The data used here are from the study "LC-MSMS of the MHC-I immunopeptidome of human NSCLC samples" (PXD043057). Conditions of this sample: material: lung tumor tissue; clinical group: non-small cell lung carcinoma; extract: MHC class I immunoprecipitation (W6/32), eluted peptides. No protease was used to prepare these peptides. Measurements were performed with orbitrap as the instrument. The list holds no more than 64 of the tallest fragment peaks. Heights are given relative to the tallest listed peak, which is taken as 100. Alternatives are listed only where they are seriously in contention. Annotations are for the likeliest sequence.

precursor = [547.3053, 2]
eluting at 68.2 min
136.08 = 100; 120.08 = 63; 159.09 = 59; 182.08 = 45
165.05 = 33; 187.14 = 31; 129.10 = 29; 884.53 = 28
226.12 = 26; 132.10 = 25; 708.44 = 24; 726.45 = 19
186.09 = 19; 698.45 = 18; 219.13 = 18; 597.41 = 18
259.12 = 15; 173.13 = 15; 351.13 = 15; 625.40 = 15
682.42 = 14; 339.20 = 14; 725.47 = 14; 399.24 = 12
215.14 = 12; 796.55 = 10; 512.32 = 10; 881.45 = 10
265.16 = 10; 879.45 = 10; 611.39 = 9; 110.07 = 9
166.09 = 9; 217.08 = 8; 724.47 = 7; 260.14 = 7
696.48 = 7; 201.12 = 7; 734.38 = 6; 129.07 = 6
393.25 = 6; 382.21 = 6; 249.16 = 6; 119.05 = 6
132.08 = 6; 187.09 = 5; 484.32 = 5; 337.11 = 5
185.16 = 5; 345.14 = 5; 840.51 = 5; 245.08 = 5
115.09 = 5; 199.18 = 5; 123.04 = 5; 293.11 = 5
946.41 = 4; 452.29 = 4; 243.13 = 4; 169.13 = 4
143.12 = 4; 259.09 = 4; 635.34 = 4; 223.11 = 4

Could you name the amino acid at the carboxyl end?
Y, that is, tyrosine.

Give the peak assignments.
182.08	y1 +Y
243.13	b2 +IE
399.24	b3 +R
512.32	b4 +L
625.40	b5 +I
726.45	b6 +T
382.21	b3-NH3
708.44	b6-H2O
215.14	a2
484.32	a4
597.41	a5
698.45	a6
136.08	imm. Y
159.09	imm. W

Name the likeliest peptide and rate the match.
* IERLITWY	99%

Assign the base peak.
m/z 136.08 corresponds to imm. Y, i.e. the immonium ion of tyrosine.

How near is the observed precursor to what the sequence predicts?
Error in ppm: -0.7 (calculated m/z 547.3057).